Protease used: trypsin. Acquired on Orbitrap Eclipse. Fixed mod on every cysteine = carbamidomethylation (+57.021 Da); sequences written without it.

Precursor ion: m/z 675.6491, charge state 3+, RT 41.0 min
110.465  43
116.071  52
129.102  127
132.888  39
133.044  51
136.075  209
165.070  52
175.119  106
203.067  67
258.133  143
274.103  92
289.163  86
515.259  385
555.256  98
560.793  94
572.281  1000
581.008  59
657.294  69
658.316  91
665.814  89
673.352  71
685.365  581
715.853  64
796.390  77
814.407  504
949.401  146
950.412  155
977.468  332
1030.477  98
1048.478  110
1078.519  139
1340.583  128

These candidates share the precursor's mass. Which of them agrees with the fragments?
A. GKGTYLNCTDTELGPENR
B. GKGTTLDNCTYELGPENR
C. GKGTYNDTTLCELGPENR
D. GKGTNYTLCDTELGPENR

B fits best. Matched b and y ions stand at 9 for A, 12 for B, 8 for C and 9 for D.

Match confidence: 0.98
Annotated peaks:
  175.119 y1+ +R
  289.163 y2+ +N
  515.259 y4+ +PE
  258.133 y4++
  572.281 y5+ +G
  685.365 y6+ +L
  814.407 y7+ +E
  977.468 y8+ +Y
  1078.519 y9+ +T
  673.352 b7+
  1048.478 b10+ +NCT
  1340.583 b12+ +YE
  555.256 y5-NH3+
  796.390 y7-H2O+
  133.044 imm C(cam)
  136.075 imm Y